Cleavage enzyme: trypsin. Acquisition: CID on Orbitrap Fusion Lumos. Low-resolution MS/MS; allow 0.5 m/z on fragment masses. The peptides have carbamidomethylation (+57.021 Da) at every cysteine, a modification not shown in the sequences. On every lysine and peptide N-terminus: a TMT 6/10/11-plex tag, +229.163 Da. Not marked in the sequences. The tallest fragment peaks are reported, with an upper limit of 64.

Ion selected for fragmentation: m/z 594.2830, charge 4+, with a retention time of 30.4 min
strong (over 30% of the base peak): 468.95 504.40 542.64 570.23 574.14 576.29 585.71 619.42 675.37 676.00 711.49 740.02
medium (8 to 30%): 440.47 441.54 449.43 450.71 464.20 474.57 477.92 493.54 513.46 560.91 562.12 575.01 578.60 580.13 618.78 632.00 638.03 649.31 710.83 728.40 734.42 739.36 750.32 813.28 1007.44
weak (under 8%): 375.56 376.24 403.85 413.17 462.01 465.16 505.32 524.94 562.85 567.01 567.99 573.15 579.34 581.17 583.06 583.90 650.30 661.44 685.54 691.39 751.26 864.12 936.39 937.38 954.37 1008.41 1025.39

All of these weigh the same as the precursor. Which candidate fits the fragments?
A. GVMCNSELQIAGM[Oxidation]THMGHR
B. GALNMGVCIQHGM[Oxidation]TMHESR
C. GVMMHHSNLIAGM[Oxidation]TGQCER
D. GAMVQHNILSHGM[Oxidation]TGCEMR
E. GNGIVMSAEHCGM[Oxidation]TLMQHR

GVMMHHSNLIAGM[Oxidation]TGQCER, candidate C.

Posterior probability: 99%
Explained peaks:
- 464.20: y3
- 649.31: y5
- 750.32: y6
- 449.43: y7(2+)
- 954.37: y8
- 477.92: y8(2+)
- 1025.39: y9
- 513.46: y9(2+)
- 570.23: y10(2+)
- 618.78: b9(2+)
- 675.37: b10(2+)
- 450.71: b10(3+)
- 710.83: b11(2+)
- 474.57: b11(3+)
- 739.36: b12(2+)
- 493.54: b12(3+)
- 813.28: b13(2+)
- 542.64: b13(3+)
- 936.39: y8-H2O
- 560.91: y10-H2O(2+)
- 576.29: b14(3+) or y15(3+)
- 465.16: y3 13C
- 650.30: y5 13C
- 751.26: y6 13C